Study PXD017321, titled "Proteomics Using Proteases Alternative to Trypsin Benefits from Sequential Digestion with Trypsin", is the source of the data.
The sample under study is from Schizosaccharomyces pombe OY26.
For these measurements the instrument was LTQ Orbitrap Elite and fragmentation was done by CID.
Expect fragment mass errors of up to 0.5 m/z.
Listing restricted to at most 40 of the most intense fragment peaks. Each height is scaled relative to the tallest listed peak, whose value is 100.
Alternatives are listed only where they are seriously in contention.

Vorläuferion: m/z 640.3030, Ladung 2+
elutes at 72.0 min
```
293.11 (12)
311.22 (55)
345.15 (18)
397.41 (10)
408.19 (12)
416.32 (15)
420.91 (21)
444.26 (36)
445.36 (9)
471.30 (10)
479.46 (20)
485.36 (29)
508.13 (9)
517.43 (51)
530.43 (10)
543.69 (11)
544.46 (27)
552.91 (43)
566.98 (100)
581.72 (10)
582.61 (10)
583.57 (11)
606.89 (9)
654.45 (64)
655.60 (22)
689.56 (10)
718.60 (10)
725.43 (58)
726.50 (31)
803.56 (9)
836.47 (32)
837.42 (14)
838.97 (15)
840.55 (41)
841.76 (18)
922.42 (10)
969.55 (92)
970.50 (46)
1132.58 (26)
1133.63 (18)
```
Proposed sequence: MGRVPIADEYE, 0.99
PTMs: none; Calculated mass: 1278.5914 Da; Explained intensity: 70%; Bonds covered: 7 of 10; Protein: Cytoplasmic 60S subunit biogenesis factor SPCC550.15c (SPCC550.15c, O59811); Position in protein: 347-357; Species: Schizosaccharomyces pombe; Measured neutral mass: 1278.591 Da
Peak labels:
mz,ion
311.22,y2
836.47,y7
345.15,b3
444.26,b4
654.45,b6
725.43,b7
840.55,b8
420.91,b8²⁺
969.55,b9
485.36,b9²⁺
1132.58,b10
566.98,b10²⁺
293.11,y2-H2O
416.32,a4
445.36,b4 isotope
655.60,b6 isotope
726.50,b7 isotope
837.42,y7 isotope
970.50,b9 isotope
1133.63,b10 isotope